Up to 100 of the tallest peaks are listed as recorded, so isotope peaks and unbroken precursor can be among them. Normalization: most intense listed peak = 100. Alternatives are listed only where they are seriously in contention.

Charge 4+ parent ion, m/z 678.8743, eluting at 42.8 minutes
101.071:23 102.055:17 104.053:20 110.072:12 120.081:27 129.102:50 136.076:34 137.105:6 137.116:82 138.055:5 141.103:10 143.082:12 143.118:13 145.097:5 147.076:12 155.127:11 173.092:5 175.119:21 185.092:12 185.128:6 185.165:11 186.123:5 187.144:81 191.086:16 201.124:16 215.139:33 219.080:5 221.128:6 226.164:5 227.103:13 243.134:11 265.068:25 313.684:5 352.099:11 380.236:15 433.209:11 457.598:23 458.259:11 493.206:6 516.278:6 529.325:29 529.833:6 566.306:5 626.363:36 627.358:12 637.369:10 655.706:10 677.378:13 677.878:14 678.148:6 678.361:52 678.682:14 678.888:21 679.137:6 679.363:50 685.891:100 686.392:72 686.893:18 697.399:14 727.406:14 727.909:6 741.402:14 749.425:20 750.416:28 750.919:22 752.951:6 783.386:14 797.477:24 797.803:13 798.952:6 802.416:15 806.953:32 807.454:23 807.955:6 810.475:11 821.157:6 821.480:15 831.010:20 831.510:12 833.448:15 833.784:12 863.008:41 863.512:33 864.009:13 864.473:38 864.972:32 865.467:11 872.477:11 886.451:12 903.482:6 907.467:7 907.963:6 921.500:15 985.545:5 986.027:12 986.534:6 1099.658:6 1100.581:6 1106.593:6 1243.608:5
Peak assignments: y1 = 175.119; y8(2+) = 529.325; y10(2+) = 637.369; y11(2+) = 685.891; y11(3+) = 457.598; y12(2+) = 750.416; y13(2+) = 806.953; y14(2+) = 864.473; y18(2+) = 1106.593; y21(3+) = 833.448; b2 = 215.139; b8 = 872.477; b9 = 985.545; b10 = 1100.581; y12-H2O(2+) = 741.402; a2 = 187.144; imm E = 102.055; y11(2+) iso1 = 686.392; y11(2+) iso2 = 686.893; y12(2+) iso1 = 750.919; y13(2+) iso1 = 807.454; y13(2+) iso2 = 807.955; y21(3+) iso1 = 833.784; y14(2+) iso1 = 864.972; y14(2+) iso2 = 865.467
Proposed peptides:
* TLTGKEIEIDIEPTDKVERIKER - fairly confident
Mods: none
Molecular formula: C117H202N32O41
Calculated mass: 2711.4705 Da
Matched intensity: 37%
Neutral mass: 2711.468 Da
Stretches of unproven order: T1-L2, T3-K5, E6-E8, T14-D15, K16-E22

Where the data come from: The sample comes from Homo sapiens. Sample conditions: strain: MCF-7; material: cell lysate; method: SILAC, Q Exactive; silac pair: MCF-7 vs MCF-7 control. Protein cleavage by trypsin. Spectra were acquired by HCD fragmentation.